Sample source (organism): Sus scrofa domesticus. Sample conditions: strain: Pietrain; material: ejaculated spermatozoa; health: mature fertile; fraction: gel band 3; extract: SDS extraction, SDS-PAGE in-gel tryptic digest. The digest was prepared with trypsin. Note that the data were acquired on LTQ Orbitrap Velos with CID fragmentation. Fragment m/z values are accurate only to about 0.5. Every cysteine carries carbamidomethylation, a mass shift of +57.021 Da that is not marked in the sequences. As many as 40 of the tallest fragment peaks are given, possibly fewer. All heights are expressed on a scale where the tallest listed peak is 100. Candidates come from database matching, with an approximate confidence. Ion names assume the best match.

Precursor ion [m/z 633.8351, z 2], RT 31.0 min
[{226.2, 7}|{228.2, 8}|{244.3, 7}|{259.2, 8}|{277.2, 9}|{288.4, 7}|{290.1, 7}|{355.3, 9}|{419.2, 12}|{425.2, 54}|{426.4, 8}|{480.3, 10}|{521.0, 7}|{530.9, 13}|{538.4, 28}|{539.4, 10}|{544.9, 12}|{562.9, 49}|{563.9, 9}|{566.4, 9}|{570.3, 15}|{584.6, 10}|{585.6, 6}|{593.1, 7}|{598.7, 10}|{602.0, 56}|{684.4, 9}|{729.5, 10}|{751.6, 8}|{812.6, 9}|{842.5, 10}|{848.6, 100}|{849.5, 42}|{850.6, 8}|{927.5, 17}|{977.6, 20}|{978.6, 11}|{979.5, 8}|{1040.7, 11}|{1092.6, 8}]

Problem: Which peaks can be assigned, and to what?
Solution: 848.6 -> y7 | 425.2 -> y3 | 562.9 -> y9²⁺ | 849.5 -> y7 M+1 | 538.4 -> y4 | 977.6 -> y8 | 419.2 -> b4 | 978.6 -> y8 M+1 | 842.5 -> b8 | 539.4 -> y4 M+1 | 598.7 -> y10²⁺ | 729.5 -> b7 | 480.3 -> y8-H2O²⁺ | 751.6 -> y6 | 1092.6 -> b10 | 288.4 -> y2 | 290.1 -> b3

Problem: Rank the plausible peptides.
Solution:
1. AAM[+15.9949]EPNVIHIR, 0.99

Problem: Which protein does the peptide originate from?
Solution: Polycystin family receptor for egg jelly (A0A8D0Z542), residues 279 to 289 (not unique: other genes encoding it, 3).

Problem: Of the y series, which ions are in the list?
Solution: y2, y3, y4, y6, y7, y8, y9 and y10.

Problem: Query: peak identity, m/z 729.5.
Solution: Peak at m/z 729.5, assigned b7: the first 7 residues (AAMEPNV), charge 1+.